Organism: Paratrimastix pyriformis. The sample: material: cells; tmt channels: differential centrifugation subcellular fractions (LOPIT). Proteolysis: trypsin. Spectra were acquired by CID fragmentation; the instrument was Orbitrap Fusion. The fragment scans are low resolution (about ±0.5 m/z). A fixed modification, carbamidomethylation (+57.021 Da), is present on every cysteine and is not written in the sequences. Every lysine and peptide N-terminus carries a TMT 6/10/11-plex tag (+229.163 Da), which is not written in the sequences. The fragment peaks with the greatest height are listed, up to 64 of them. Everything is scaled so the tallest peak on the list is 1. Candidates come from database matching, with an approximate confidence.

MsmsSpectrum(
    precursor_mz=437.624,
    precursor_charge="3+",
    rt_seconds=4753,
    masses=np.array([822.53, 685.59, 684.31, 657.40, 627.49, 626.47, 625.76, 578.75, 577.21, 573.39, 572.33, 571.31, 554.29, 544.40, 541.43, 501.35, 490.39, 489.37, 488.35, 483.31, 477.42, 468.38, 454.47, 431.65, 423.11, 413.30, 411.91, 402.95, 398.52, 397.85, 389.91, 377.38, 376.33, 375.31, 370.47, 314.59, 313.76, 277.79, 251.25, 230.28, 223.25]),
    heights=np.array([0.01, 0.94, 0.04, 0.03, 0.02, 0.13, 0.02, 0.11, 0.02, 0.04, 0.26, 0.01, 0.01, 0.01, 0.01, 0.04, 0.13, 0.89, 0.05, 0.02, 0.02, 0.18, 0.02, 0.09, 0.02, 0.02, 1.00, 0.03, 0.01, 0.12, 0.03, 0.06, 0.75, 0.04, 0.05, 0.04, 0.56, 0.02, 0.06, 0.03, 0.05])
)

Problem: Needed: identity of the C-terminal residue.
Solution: Lysine, symbol K.

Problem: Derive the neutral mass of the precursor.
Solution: 1309.850 Da, from (m/z − 1.00728) × 3.

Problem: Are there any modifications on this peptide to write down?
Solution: No, nothing to report.

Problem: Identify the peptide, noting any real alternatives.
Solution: GITALHIK [high, 99%]

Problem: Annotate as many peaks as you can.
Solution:
  376.33 y1
  489.37 y2
  626.47 y3
  313.76 y3++
  370.47 y4++
  501.35 b3
  572.33 b4
  685.59 b5
  822.53 b6
  411.91 b6++
  468.38 b7++
  402.95 b6-H2O++
  431.65 precursor-H2O+++
  377.38 y1 13C
  490.39 y2 13C
  573.39 b4 13C
  627.49 y3 13C